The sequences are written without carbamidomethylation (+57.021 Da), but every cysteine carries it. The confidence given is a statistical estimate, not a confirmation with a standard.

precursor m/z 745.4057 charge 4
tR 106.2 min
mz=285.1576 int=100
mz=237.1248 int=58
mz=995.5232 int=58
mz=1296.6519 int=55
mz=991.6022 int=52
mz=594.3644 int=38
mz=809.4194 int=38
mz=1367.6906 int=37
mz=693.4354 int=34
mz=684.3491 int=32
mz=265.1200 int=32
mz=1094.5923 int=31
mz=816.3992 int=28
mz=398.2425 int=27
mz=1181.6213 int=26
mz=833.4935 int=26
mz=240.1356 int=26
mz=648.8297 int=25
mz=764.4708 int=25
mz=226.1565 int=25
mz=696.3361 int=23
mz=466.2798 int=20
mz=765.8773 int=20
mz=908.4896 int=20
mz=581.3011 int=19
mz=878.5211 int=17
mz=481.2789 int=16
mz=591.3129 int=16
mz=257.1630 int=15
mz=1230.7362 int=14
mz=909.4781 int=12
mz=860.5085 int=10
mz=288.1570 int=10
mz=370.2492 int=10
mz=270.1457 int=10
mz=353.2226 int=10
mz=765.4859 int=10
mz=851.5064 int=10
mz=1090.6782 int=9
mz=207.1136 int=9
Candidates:
* GNLIPKPASLVASVTYAN(+0.98)SVSVLDDKYR (very strong)
PTMs: deamidation on N18
Formula: C133H216N34O43
Precursor mass error: +5.9 ppm
Intensity explained: 83%
Backbone bonds with an ion: 16 of 27
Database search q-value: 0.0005
Neutral mass: 2977.594 Da
Residues whose order the peaks leave open: G1-L3, P5-S9, A12-V14, K26-R28
Peak assignments:
226.1565	internal PK
237.1248	internal TY-CO
257.1630	a(3)
265.1200	internal TY
270.1457	internal SVT-H2O
285.1576	b(3)
288.1570	internal SVT
370.2492	a(4)
398.2425	b(4)
466.2798	y(3)
481.2789	internal PKPAS
591.3129	y(10)++
594.3644	internal PKPASL
648.8297	y(11)++
684.3491	y(12)++
696.3361	y(5)
765.8773	y(13)++
809.4194	y(6)
816.3992	y(14)++
860.5085	b(9)-H2O
878.5211	b(9)
908.4896	y(7)
991.6022	b(10)
995.5232	y(8)
1090.6782	b(11)
1094.5923	y(9)
1181.6213	y(10)
1230.7362	b(13)-H2O
1296.6519	y(11)
1367.6906	y(12)

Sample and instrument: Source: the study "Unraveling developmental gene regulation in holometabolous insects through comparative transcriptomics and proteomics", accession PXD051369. This one is from Bombyx mori. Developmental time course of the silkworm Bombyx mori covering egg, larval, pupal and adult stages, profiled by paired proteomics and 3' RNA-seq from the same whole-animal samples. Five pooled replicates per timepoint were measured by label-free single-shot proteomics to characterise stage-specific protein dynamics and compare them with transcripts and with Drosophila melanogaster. Proteins were digested with trypsin. Recorded with HCD fragmentation (instrument: Orbitrap Exploris 480).